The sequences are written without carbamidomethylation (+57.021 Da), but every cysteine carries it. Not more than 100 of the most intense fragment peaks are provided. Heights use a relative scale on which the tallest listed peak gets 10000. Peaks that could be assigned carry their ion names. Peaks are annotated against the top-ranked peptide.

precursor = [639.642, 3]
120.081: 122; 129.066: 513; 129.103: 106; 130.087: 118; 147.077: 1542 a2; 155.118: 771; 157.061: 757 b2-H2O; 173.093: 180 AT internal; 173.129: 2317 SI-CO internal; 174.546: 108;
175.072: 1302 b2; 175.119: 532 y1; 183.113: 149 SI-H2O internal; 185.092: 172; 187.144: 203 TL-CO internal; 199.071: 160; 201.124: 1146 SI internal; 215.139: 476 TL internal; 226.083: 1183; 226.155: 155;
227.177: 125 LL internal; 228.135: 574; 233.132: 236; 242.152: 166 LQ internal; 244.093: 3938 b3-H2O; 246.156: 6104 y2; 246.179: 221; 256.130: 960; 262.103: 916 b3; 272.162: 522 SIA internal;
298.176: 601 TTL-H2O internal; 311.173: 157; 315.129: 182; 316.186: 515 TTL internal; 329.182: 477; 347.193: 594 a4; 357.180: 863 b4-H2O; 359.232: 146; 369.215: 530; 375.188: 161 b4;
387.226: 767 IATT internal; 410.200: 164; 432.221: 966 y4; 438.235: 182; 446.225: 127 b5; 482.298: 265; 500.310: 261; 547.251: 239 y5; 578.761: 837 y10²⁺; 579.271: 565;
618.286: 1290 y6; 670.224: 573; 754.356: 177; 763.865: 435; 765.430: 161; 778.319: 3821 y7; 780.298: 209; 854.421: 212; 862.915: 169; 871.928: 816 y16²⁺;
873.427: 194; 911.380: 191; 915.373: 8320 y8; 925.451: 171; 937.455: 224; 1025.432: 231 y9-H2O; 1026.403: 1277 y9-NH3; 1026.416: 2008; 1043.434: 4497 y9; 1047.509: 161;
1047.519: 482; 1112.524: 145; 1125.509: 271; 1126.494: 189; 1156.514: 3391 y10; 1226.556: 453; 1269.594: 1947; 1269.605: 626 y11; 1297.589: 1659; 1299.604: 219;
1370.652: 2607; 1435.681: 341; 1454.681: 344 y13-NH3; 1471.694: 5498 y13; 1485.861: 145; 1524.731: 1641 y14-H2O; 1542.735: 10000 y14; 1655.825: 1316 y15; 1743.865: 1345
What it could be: {"SSSIATTLLQHCADADAR": "confident"}
Mods: only the fixed ones
Elemental formula: C77H129N25O30S
Monoisotopic mass: 1915.9058 Da
Matched intensity: 75%
Precursor neutral mass: 1915.904 Da

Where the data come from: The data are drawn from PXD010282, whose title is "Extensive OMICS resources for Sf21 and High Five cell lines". Organisms in this study: Spodoptera frugiperda and Trichoplusia ni. Sample conditions: strain: High Five; material: cells; extract: tryptic peptides, high pH reversed-phase prefractionated; method: MaxQuant Andromeda peak list, HCD FTMS. enzyme=trypsin. Multiply charged fragments may be listed at their singly charged m/z, since the data were charge-deconvoluted.